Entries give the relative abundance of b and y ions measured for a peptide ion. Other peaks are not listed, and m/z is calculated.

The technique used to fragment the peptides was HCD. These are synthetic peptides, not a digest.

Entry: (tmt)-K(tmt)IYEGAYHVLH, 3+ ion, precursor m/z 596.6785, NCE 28
- (156.077,100) y(1)
- (269.161,39) y(2)
- (294.218,3) b(1) 2+
- (350.760,2) b(2) 2+
- (368.229,5) y(3)
- (432.291,2) b(3) 2+
- (496.813,5) b(4) 2+
- (525.323,3) b(5) 2+
- (560.842,20) b(6) 2+
- (642.374,77) b(7) 2+
- (710.903,97) b(8) 2+
- (760.437,45) b(9) 2+
- (816.979,28) b(10) 2+
- (1120.677,3) b(6)
- (1283.740,11) b(7)

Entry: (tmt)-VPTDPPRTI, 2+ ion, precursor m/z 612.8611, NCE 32
- (329.239,30) b(1)
- (389.251,2) y(3)
- (583.356,100) y(5)
- (642.366,75) b(4)
- (896.484,5) y(8)

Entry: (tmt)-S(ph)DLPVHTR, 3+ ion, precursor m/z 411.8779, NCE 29
- (175.119,16) y(1)
- (207.116,24) y(3) 2+
- (256.651,3) y(4) 2+
- (276.167,19) y(2)
- (305.177,73) y(5) 2+
- (361.719,25) y(6) 2+
- (397.169,2) b(1)
- (413.226,100) y(3)
- (512.195,58) b(2)
- (512.294,40) y(4)
- (609.347,44) y(5)
- (625.280,67) b(3)
- (821.401,4) b(5)

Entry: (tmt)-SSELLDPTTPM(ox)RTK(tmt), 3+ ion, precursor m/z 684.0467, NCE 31
- (317.202,2) b(1)
- (376.276,2) y(1)
- (439.260,1) y(5) 2+
- (477.323,1) y(2)
- (533.277,4) b(3)
- (588.834,100) y(8) 2+
- (646.361,5) b(4)
- (759.445,5) b(5)
- (874.472,88) b(6)

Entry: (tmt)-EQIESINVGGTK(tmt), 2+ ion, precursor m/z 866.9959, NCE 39
- (359.213,82) b(1)
- (376.276,47) y(1)
- (477.323,22) y(2)
- (487.271,100) b(2)
- (534.345,25) y(3)
- (591.366,87) y(4)
- (600.355,36) b(3)
- (690.435,32) y(5)
- (729.398,63) b(4)
- (804.478,55) y(6)
- (816.430,59) b(5)
- (917.562,14) y(7)
- (929.514,26) b(6)
- (1004.594,22) y(8)
- (1043.557,49) b(7)
- (1133.636,24) y(9)
- (1142.625,19) b(8)
- (1199.647,5) b(9)
- (1246.720,14) y(10)
- (1256.668,8) b(10)
- (1357.716,5) b(11)
- (1374.779,6) y(11)

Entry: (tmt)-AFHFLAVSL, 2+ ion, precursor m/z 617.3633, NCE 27
- (219.134,6) y(2)
- (318.202,2) y(3)
- (366.705,18) b(4) 2+
- (389.239,1) y(4)
- (423.247,28) b(5) 2+
- (458.766,100) b(6) 2+
- (508.300,29) b(7) 2+
- (551.816,13) b(8) 2+
- (585.335,6) b(3)
- (732.403,3) b(4)
- (845.487,3) b(5)
- (916.524,3) b(6)
- (1015.593,1) b(7)